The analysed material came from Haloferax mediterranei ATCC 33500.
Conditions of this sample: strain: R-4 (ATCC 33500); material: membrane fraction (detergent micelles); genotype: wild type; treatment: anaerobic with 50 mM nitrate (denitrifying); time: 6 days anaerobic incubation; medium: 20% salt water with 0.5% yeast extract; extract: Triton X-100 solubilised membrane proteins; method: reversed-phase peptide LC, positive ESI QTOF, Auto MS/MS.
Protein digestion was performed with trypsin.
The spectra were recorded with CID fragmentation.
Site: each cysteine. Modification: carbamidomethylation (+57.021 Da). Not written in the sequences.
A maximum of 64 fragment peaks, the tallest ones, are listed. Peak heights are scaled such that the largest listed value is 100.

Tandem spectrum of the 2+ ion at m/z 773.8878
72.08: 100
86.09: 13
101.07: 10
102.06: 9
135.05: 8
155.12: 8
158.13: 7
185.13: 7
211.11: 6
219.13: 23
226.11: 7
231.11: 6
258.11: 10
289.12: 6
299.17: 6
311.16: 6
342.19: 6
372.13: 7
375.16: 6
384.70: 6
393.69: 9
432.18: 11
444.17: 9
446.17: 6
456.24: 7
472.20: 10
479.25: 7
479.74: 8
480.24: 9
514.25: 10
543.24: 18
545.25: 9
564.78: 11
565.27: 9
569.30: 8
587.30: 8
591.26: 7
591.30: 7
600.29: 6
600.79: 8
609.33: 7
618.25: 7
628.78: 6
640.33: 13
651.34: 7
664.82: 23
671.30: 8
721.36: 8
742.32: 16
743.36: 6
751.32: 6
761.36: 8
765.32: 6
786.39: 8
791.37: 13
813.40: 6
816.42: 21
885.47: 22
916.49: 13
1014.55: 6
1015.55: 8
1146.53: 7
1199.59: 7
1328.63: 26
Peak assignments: imm. V 72.08, imm. L/I 86.09, imm. Q 101.07, y1-H2O 102.06, b2 185.13, y2 219.13, int. VAQ 299.17, b6-H2O 569.30, b6 587.30, y6 591.26, b7-H2O 640.33, y8-H2O 743.36, y8 761.36, b8 786.39, b9 885.47, b13 1199.59, b14 1328.63
Candidate sequences:
* ALSTDVAQVADGAEVT [85%]
* anything else [15%]
Error: +5.7 ppm
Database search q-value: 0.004
From protein: Small ribosomal subunit protein eS8 (rps8A, I3R757)